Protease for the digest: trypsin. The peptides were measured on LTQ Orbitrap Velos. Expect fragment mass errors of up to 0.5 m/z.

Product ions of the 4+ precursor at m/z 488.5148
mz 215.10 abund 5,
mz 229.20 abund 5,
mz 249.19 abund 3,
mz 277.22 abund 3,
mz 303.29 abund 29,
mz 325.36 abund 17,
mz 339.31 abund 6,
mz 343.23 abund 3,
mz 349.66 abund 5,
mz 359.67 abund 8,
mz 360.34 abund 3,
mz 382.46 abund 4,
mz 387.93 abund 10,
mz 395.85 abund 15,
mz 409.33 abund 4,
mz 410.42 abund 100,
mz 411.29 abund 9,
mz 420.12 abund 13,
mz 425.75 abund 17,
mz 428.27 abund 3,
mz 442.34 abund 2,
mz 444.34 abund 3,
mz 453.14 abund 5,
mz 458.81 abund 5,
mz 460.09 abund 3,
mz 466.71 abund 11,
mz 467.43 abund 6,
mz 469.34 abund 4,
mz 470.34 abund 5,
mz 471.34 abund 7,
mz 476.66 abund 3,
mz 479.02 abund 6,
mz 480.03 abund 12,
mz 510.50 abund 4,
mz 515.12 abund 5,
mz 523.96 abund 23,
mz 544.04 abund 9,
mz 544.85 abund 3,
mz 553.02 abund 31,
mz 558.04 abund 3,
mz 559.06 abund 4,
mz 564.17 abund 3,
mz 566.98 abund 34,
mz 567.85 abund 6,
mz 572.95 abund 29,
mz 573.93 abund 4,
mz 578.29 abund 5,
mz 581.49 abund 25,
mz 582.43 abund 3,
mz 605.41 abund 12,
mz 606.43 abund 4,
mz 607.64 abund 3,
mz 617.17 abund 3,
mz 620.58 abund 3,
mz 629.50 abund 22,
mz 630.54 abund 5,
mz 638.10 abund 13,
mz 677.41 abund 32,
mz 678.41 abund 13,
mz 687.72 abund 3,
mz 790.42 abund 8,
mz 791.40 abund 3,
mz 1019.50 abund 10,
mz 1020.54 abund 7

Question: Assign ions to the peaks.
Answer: 409.33 y_3 +HPR, 605.41 y_5 +PV, 303.29 y_5²⁺, 410.42 y_7²⁺ +TI, 466.71 y_8²⁺ +I, 523.96 y_9²⁺ +N, 581.49 y_10²⁺ +D, 387.93 y_10³⁺, 638.10 y_11²⁺ +L, 425.75 y_11³⁺, 277.22 b_2 +LY, 578.29 b_4 +DW, 677.41 b_5 +V, 790.42 b_6 +L, 395.85 b_6²⁺, 1019.50 b_8 +DN, 566.98 b_9²⁺ +I, 249.19 a_2, 606.43 y_5 13C, 678.41 b_5 13C, 791.40 b_6 13C, 1020.54 b_8 13C

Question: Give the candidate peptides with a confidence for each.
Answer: LYDWVLDNITIPVHPR
Confidence: 0.99

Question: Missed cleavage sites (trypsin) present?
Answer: No.